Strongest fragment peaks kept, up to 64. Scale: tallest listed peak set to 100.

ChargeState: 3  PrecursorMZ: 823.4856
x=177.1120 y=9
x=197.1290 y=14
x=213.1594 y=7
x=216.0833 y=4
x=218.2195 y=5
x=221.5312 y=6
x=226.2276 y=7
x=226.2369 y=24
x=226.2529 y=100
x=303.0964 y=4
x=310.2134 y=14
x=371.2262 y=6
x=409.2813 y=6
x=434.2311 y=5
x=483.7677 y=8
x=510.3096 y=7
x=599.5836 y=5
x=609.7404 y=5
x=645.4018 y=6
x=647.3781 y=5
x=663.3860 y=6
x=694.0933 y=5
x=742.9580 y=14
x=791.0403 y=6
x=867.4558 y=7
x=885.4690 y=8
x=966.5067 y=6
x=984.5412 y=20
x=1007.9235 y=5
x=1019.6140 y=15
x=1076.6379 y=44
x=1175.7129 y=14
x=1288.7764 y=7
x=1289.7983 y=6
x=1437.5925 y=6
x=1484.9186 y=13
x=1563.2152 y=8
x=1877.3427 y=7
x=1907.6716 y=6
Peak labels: 310.2134 internal PVL, 409.2813 internal VPVL, 434.2311 b(9)-H2O^2, 483.7677 b(10)-H2O^2, 510.3096 y(9)^2, 647.3781 b(13)^2, 742.9580 y(14)^2, 867.4558 b(9)-H2O, 885.4690 b(9), 966.5067 b(10)-H2O, 984.5412 b(10), 1019.6140 y(9), 1076.6379 y(10), 1175.7129 y(11), 1288.7764 y(12), 1484.9186 y(14)
Leading candidate: EAKALGVDTVPVLVGPVSYLLLSK
Estimated confidence: probable
Could also be: none
Chemical formula: C115H194N26O33 | Theoretical neutral mass: 2467.4302 Da | Measured neutral mass: 2467.435 Da

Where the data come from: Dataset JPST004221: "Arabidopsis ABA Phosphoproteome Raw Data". This sample is of Arabidopsis thaliana origin. Conditions of this sample: strain: Col-0; genotype: wild type; material: root; treatment: abscisic acid (ABA); dose: 50 µM; time: 0 min; extract: phosphopeptide enrichment (HAMMOC). Proteins were proteolysed with trypsin. The mass spectrometer used was Q Exactive, with HCD as the fragmentation method.